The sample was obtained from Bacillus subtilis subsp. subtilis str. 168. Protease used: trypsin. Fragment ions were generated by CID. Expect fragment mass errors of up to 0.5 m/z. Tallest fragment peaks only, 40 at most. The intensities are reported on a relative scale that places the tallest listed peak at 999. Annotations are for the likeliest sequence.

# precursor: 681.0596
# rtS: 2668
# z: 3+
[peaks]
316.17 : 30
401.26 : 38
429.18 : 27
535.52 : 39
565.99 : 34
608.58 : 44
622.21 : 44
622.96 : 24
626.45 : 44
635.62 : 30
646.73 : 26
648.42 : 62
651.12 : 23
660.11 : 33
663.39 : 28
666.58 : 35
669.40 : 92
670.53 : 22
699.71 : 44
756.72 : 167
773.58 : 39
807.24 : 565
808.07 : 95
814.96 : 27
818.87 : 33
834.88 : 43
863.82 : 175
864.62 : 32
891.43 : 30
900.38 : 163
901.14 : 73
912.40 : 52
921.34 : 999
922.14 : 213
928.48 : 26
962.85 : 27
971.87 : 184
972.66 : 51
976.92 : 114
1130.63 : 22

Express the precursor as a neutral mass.
Evaluating 3 × (m/z − 1.00728) gives 2040.157 Da.

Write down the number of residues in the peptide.
Residues: 18.

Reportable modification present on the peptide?
No reportable modification.

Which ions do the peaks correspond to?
{"535.52": "y9^2", "635.62": "y11^2 +SI", "699.71": "y12^2 +Q", "756.72": "y13^2 +N", "807.24": "y14^2 +T", "863.82": "y15^2 +I", "921.34": "y16^2 +D", "971.87": "y17^2 +T", "316.17": "b3 +VTD", "429.18": "b4 +I", "834.88": "b15^2", "891.43": "b16^2 +L", "669.40": "y6-17 or b12-18^2"}

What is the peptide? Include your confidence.
1. VTDITNQSIVQRELALIK (prob. 0.99)